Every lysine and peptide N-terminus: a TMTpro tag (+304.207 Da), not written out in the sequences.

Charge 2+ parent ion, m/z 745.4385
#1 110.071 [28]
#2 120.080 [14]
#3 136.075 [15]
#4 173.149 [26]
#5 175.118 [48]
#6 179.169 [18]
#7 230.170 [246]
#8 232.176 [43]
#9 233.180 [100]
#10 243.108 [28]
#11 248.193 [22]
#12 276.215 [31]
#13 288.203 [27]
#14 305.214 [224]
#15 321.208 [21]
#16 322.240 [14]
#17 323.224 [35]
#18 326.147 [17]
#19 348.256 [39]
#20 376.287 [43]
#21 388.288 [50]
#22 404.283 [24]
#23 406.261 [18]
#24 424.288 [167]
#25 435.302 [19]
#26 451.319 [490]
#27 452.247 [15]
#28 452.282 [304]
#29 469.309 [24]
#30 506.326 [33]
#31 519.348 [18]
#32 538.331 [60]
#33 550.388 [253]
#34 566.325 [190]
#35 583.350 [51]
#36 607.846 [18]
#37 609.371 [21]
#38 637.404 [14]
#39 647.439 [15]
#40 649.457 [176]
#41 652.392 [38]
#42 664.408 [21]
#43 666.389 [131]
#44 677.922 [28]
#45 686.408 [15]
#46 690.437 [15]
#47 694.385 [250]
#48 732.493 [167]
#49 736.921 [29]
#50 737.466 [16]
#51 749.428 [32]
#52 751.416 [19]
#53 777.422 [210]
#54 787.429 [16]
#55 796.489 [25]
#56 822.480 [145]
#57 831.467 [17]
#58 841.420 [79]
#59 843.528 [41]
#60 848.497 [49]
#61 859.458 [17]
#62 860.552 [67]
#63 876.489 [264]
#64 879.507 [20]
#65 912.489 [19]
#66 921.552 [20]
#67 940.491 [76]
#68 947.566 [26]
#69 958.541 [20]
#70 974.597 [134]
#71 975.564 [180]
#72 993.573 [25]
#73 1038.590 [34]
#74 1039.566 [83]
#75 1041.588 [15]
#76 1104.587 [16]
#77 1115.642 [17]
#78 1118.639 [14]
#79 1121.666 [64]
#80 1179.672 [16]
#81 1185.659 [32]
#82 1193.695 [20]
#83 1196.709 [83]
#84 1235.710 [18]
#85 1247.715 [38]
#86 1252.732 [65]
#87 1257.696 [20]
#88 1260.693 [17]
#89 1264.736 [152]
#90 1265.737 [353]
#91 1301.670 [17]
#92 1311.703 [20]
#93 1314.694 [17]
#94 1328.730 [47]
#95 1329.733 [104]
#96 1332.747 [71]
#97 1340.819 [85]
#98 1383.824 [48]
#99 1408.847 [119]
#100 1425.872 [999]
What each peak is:
- 451.319: y1 +K
- 550.388: y2 +V
- 649.457: y3 +V
- 796.489: y4 +M(ox)
- 1038.590: y6 +NQ
- 452.282: b1 +F
- 566.325: b2 +N
- 694.385: b3 +Q
- 841.420: b4 +M(ox)
- 940.491: b5 +V
- 1039.566: b6 +V
- 732.493: y4-CH4SO
- 860.552: y5-CH4SO
- 974.597: y6-CH4SO
- 777.422: b4-CH4SO
- 876.489: b5-CH4SO
- 975.564: b6-CH4SO
- 424.288: a1
- 538.331: a2
- 666.389: a3
- 912.489: a5
- 736.921: p-NH3++
- 120.080: imm(F)
- 305.214: cleaved tag
Sequence: FNQM(ox)VVK (firm)
Mods: oxidation on M4
Precursor mass error: +0.3 ppm
Explained intensity: 47%
Bonds covered: 6 of 6
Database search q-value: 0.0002
From protein: Rho-associated protein kinase 1 (Rock1, P70335)
Taxon: Mus musculus
Neutral mass: 1488.862 Da
Residues whose order the peaks leave open: none

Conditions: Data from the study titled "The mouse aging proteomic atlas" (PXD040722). The sample was obtained from Mus musculus. Conditions of this sample: strain: C57BL/6J; genotype: wild type; mixed in run: ages 6, 15, 24 and 30 months. Digestion protease: trypsin. The instrument in this experiment was Orbitrap Fusion Lumos.